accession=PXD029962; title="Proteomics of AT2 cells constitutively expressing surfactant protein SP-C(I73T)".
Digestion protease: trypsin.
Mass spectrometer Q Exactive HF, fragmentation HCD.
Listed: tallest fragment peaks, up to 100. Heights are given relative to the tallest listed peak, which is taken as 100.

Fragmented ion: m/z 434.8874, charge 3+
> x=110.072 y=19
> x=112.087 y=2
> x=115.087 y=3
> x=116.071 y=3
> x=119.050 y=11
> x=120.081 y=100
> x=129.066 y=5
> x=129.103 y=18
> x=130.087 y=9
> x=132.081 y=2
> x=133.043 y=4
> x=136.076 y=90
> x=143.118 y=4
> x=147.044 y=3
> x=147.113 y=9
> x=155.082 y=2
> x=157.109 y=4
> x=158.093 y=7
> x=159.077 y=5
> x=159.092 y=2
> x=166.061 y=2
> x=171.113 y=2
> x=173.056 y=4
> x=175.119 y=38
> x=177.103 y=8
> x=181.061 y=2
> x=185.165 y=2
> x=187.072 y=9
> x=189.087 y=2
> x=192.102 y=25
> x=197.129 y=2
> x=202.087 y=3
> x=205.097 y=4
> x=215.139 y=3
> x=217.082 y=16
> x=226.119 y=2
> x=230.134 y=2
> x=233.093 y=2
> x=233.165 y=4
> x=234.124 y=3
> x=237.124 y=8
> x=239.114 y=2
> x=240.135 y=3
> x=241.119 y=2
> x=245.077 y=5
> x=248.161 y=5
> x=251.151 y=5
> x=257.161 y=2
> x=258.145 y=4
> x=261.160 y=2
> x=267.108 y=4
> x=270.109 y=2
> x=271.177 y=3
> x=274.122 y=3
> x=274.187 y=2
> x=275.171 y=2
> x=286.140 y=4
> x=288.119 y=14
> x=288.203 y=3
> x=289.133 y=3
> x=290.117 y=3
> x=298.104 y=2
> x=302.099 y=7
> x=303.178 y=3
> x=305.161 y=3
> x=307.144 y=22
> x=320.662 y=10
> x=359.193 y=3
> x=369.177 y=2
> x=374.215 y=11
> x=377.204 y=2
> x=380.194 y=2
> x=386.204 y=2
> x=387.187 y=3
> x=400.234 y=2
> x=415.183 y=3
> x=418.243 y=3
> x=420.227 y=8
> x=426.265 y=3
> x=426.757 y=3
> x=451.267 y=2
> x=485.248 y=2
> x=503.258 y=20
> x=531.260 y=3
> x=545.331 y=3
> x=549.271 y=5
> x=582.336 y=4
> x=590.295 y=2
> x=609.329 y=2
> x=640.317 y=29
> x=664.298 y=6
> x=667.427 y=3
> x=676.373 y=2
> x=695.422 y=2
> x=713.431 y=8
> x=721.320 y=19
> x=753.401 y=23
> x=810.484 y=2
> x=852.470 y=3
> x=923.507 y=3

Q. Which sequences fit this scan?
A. YTDAVLHEAQR
Estimated confidence: near certain, 99%
Alternatives: n/a

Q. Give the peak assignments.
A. 110.072 Imm-H, 112.087 Imm-R-NH3, 136.076 Imm-Y, 157.109 y1-H2O, 158.093 y1-NH3, 175.119 y1, 237.124 a2, 270.109 internal TDA-H2O, 286.140 internal DAV, 288.119 internal TDA, 303.178 y2, 320.662 y5++, 374.215 y3, 377.204 y6++, 380.194 internal LHE, 387.187 internal TDAV, 485.248 y4-H2O, 503.258 y4, 640.317 y5, 753.401 y6, 852.470 y7, 923.507 y8

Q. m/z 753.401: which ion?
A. What appears at m/z 753.401 is y6, namely the last 6 residues (LHEAQR), charge 1+.

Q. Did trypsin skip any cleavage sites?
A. None were missed.

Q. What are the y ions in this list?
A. y1, y2, y3, y4, y5, y6, y7 and y8.

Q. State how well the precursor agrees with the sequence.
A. Calculated m/z: 434.8861; error: +3.0 ppm.